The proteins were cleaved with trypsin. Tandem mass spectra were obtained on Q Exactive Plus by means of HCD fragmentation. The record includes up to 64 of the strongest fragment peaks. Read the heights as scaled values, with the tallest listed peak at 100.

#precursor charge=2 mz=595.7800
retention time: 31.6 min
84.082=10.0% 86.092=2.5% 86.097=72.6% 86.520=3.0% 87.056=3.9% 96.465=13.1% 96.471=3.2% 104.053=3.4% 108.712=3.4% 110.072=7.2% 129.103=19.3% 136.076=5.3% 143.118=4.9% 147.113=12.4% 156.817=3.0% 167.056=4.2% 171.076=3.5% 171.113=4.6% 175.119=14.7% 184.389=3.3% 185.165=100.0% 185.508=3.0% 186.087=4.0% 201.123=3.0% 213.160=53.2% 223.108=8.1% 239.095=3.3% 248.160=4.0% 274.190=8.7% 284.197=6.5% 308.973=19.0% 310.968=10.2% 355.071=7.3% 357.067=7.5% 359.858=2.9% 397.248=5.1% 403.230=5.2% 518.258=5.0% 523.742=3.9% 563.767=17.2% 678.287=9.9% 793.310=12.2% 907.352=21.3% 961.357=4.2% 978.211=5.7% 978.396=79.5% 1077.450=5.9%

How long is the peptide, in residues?
10 residues long.

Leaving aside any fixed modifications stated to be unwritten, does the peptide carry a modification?
Yes, carbamidomethylation on C6.

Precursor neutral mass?
By the relation M = (m/z − 1.00728) × 2, M is 1189.545 Da.

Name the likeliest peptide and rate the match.
IVANDC(+57.02)DEVR, confident

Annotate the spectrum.
Imm-L/I: 86.097
Imm-N: 87.056
VA-28 internal: 143.118
VA internal: 171.113
y1: 175.119
a2: 185.165
AN internal: 186.087
b2: 213.160
y2: 274.190
b3: 284.197
y3: 403.230
y4: 518.258
y5: 678.287
y6: 793.310
y7: 907.352
y8-17: 961.357
y8: 978.396
y9: 1077.450

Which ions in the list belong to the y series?
y1, y2, y3, y4, y5, y6, y7, y8 and y9.

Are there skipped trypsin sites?
No site was missed.